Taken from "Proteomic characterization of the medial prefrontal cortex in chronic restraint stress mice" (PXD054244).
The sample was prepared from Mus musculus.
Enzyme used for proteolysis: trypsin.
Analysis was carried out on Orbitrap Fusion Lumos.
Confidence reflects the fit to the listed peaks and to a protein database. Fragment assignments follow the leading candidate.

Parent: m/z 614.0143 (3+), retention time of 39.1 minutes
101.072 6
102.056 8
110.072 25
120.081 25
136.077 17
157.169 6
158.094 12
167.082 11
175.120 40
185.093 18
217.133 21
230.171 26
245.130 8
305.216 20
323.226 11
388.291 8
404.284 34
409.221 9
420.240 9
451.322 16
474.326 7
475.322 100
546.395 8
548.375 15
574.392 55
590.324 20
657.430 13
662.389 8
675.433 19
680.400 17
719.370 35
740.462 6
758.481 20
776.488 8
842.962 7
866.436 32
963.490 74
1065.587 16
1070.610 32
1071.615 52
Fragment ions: 175.120 y1 +R, 590.324 y5, 719.370 y6 +E, 866.436 y7 +F, 963.490 y8 +P, 404.284 b1 +[TMTpro]-V, 475.322 b2 +A, 574.392 b3 +V, 675.433 b4 +T, 776.488 b5 +T, 158.094 y1-NH3, 657.430 b4-H2O, 758.481 b5-H2O, 546.395 a3, 217.133 internal-PF-CO, 245.130 internal-PF, 102.056 immonium E, 120.081 immonium F, 305.216 tag ion
Proposed peptide: [TMTpro]-VAVTTTPFENTSIR
Confidence: 0.99
Close rivals: -
Modifications: a TMTpro tag on the N-terminus; Elemental formula: C75[13C]7H135N19[15N]2O26; Calculated mass: 1839.0063 Da; Explained intensity: 63%; Cleavages seen: 10 of 13; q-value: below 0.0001; From protein: Microtubule-associated serine/threonine-protein kinase 1 (Mast1, Q9R1L5); Neutral mass: 1839.021 Da; Order taken from the database: N10-I13